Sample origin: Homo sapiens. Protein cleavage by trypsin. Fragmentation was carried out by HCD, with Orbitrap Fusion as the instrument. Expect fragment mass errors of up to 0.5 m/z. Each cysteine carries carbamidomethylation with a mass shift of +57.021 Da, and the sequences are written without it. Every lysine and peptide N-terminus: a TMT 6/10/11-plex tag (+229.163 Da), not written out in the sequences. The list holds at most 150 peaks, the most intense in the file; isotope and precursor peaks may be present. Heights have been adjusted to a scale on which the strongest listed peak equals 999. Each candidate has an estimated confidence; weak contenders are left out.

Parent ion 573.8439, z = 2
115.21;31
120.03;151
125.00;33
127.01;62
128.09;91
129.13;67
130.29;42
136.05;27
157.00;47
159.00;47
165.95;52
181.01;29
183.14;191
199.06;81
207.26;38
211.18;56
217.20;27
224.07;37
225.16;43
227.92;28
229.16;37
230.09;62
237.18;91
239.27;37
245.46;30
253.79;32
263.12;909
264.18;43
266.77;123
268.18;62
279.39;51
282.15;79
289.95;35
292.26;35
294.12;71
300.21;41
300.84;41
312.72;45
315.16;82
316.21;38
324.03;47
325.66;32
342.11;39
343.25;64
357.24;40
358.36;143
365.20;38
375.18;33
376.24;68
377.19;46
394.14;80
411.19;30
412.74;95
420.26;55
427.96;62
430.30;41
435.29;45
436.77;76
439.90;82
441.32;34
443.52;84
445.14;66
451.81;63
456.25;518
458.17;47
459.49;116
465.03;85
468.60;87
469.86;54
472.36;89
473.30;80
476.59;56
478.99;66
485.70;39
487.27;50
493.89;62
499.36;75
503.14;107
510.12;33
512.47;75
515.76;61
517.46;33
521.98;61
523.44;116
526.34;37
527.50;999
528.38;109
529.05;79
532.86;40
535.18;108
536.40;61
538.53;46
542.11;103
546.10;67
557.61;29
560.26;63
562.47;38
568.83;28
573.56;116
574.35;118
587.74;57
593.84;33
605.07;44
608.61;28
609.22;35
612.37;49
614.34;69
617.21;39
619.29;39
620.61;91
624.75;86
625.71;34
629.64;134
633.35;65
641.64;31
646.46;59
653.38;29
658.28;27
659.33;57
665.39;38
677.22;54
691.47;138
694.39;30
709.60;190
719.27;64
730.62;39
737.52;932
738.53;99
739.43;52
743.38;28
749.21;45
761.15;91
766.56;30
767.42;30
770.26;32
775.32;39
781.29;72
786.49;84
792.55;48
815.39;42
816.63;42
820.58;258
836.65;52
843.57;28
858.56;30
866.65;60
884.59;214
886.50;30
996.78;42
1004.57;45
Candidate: LLAPLM[Oxidation]PF
Probability: 99%
Mods: oxidation on M6
Mass error: +1.0 ppm
Intensity explained: 35%
Bond coverage: 6 of 7
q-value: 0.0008
Protein match: Valine--tRNA ligase, mitochondrial (VARS2, Q5ST30)
Position in protein: 852-859
Species: Homo sapiens
Observed mass: 1145.673 Da
Termini: one end was not made by the enzyme
Residues the ladder does not order: P7-F8
Peak labels:
120.03 → immonium F
263.12 → y(2)
315.16 → a(1)
343.25 → b(1)
456.25 → b(2)
523.44 → y(4)
527.50 → b(3)
528.38 → b(3) isotope
691.47 → y(6)
737.52 → b(5)
738.53 → b(5) isotope
884.59 → b(6)